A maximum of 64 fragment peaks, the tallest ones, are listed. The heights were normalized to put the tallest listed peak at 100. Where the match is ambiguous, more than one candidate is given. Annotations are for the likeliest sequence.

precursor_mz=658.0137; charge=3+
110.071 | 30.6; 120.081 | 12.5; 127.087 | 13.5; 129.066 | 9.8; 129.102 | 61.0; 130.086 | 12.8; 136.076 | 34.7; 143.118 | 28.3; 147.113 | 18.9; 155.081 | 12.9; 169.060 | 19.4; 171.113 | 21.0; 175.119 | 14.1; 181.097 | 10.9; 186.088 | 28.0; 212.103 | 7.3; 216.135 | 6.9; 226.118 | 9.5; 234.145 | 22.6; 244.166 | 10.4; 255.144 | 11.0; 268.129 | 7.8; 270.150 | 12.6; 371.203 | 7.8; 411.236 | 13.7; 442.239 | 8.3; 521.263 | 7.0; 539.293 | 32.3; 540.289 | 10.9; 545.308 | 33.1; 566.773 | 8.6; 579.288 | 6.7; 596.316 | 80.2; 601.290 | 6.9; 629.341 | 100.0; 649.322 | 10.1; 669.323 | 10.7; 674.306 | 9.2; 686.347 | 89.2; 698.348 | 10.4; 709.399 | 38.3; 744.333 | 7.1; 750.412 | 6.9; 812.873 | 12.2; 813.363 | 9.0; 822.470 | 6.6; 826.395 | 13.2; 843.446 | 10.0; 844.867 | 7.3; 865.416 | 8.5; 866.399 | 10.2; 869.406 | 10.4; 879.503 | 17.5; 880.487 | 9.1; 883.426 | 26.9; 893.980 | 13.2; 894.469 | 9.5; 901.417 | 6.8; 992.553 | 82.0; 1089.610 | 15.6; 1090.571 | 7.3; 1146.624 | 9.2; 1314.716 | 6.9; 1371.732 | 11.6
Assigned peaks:
175.119,y1 +R
442.239,y4 +P[Oxidation]GP
539.293,y5 +P
270.150,y5²⁺
596.316,y6 +G
709.399,y7 +L
822.470,y8 +L
879.503,y9 +G
992.553,y10 +P[Oxidation]
1089.610,y11 +P
545.308,y11²⁺
1146.624,y12 +G
1314.716,y14 +PA
1371.732,y15 +G
750.412,y16²⁺ +K
843.446,y18²⁺ +GE
893.980,y19²⁺ +T
186.088,b2 +GQ
601.290,b6
826.395,b9 +GPA
883.426,b10 +G
255.144,y2-NH3
579.288,y6-NH3
169.060,b2-NH3
865.416,b10-H2O
866.399,b10-NH3
566.773,b13-H2O²⁺
127.087,int. GP-CO
129.066,int. AG
143.118,int. GL-CO
155.081,int. GP
171.113,int. GL
226.118,int. GPA
268.129,int. GPP[Oxidation]
Suggested sequence: GQTGEKGPAGPP[Oxidation]GLLGPP[Oxidation]GPR (75%)

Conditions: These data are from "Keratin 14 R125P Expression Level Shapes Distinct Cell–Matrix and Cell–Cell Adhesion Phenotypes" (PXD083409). The sample under study is from Homo sapiens. Enzymatic digestion was performed using trypsin. Instrument = Q Exactive HF.